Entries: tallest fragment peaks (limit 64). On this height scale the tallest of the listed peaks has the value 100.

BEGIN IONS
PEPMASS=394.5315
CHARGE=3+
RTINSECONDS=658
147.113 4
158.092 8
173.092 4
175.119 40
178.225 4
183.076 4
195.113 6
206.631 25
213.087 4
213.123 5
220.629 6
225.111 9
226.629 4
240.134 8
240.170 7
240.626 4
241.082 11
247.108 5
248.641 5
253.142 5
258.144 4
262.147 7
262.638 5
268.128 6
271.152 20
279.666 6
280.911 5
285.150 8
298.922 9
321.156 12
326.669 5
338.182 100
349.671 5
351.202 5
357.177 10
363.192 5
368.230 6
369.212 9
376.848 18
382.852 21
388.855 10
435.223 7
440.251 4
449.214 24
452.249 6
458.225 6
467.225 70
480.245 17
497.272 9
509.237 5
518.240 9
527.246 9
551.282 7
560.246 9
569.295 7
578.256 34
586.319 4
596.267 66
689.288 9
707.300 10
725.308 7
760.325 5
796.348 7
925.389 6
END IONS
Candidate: KKEAEEEYR (prob. 99%)
Modified residues: none | Chemical formula: C50H80N14O19 | Mass error: +0.2 ppm | Matched intensity: 64% | Bonds covered: 8 of 8 | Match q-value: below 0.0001 | From protein: Putative RNA-binding protein Luc7-like 1 (Luc7l, Q9CYI4) | Location: 166-174 | Species: Mus musculus | Order not shown by the fragments: none
Ion assignments:
- 158.092: y1-NH3
- 175.119: y1
- 220.629: b4-NH3^2
- 225.111: y3-H2O^2
- 240.134: KE-H2O internal
- 240.170: b2-NH3
- 258.144: KE internal
- 285.150: b5-NH3^2
- 321.156: y2-NH3
- 338.182: y2
- 349.671: b6-NH3^2
- 368.230: b3-H2O
- 369.212: b3-NH3
- 388.855: p-NH3^3
- 440.251: b4-NH3
- 449.214: y3-H2O
- 458.225: KEAE internal
- 467.225: y3
- 518.240: y8-H2O^2
- 527.246: y8^2
- 569.295: b5-NH3
- 578.256: y4-H2O
- 586.319: b5
- 596.267: y4
- 707.300: y5-H2O
- 725.308: y5
- 796.348: y6
- 925.389: y7

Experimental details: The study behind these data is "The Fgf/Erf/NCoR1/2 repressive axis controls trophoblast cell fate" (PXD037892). The biological material was derived from Mus musculus. Experimental condition: strain: TSGFP trophoblast stem cell line; material: trophoblast stem cells; genotype: Tbl1x-3xFlag overexpression; treatment: PD0325901; dose: 3 µM; extract: anti-FLAG co-immunoprecipitation of nuclear extract, on-bead digest; method: Orbitrap Fusion Lumos. The digesting enzyme was trypsin. Fragmentation type: HCD.